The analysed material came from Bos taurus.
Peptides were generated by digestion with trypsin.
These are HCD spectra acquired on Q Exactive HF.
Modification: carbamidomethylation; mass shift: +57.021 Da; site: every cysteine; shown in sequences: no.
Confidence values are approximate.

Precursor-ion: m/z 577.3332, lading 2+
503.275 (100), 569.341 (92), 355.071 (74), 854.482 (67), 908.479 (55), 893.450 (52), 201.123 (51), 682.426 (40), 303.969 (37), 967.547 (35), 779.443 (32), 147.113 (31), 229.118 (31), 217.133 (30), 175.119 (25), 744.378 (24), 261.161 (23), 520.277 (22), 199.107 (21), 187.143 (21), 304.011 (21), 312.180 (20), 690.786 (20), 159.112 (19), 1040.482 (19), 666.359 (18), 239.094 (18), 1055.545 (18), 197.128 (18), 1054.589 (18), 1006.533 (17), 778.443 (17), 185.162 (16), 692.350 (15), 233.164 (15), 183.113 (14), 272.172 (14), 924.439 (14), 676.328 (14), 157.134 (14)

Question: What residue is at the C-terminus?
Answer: Arginine, i.e. R.

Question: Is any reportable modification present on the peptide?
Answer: No modification to report.

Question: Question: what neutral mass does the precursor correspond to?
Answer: Subtract 1.00728 from the m/z and multiply the result by 2: 1152.652 Da.

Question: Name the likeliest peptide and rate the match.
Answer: VSLGDLPTVPR
Conf.: very high
Other possibilities: nothing close

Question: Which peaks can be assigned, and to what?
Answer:
| m/z | ion |
|---|---|
| 159.112 | a(2) |
| 175.119 | y(1) |
| 272.172 | y(2) |
| 569.341 | y(5) |
| 682.426 | y(6) |
| 779.443 | y(7)-H2O |
| 854.482 | y(8) |
| 967.547 | y(9) |
| 1054.589 | y(10) |

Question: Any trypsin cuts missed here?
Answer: None were missed.

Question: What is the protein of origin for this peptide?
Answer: Zinc phosphodiesterase ELAC protein 2 (ELAC2, E1BDK7), residues 706 to 716.

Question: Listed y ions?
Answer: y1, y2, y5, y6, y8, y9 and y10.